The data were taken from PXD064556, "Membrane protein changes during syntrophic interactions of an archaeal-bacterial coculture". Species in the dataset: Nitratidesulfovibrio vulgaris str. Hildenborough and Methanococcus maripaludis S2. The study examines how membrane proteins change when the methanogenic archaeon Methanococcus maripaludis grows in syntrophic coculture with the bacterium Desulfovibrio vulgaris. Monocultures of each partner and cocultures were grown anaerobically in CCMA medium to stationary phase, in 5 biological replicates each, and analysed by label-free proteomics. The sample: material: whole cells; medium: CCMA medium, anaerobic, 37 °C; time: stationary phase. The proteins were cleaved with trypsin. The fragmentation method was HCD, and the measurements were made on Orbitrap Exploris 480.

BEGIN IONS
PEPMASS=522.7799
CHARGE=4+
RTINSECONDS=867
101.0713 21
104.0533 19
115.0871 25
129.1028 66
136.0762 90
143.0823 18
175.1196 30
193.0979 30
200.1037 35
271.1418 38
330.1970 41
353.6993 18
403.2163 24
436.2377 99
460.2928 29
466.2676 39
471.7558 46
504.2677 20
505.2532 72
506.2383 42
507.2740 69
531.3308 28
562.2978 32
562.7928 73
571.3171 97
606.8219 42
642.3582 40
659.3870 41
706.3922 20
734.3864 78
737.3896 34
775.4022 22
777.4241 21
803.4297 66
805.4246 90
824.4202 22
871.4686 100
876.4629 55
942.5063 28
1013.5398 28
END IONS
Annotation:
659.3870,y5
330.1970,y5 2+
871.4686,y7
436.2377,y7 2+
942.5063,y8
471.7558,y8 2+
1013.5398,y9
507.2740,y9 2+
606.8219,y11 2+
571.3171,b5
734.3864,b6
805.4246,b7
403.2163,b7 2+
876.4629,b8
562.2978,b16 3+
129.1028,y1-H2O
642.3582,y5-NH3
562.7928,y10-NH3 2+
706.3922,a6
777.4241,a7
115.0871,internal-AA-CO
143.0823,internal-AA
200.1037,internal-AQ
271.1418,internal-AAQ
101.0713,Q immonium
136.0762,Y immonium
Ranked matches:
#1 LRTEAYAAAQAAPDVRQEK (prob. 0.99)
Modifications: none
Formula: C89H146N28O30
Mass error: +6.9 ppm
Observed mass: 2087.090 Da
Residues the ladder does not order: L1-A5, A9-Q10, P13-D14, V15-R16, Q17-K19